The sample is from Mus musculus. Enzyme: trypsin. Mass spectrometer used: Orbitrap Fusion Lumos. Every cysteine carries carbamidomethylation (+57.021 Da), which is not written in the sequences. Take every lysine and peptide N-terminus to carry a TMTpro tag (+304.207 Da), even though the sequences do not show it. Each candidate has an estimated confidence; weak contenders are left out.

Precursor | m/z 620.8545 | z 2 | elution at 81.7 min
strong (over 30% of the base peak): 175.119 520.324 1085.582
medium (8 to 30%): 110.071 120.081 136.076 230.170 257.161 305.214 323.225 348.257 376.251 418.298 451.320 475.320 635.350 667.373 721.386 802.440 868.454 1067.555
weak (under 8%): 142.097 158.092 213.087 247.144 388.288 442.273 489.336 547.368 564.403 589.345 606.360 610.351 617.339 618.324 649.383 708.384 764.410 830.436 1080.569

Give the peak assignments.
175.12 y1 +R; 520.32 y4 +FVV; 635.35 y5 +N[+0.9840]; 376.25 b1 +A; 475.32 b2 +V; 606.36 b3 +M; 721.39 b4 +N[+0.9840]; 868.45 b5 +F; 158.09 y1-17; 257.16 y2-17; 618.32 y5-17; 348.26 a1; 247.14 FV internal; 120.08 immonium F; 305.21 tag ion

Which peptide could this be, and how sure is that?
#1 AVMN[+0.9840]FVVR [0.99]

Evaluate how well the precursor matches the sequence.
Computed m/z 620.8558, giving -2.1 ppm error.

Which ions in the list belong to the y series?
y1, y4 and y5.

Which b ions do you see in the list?
b1, b2, b3, b4 and b5.

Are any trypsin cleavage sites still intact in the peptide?
None.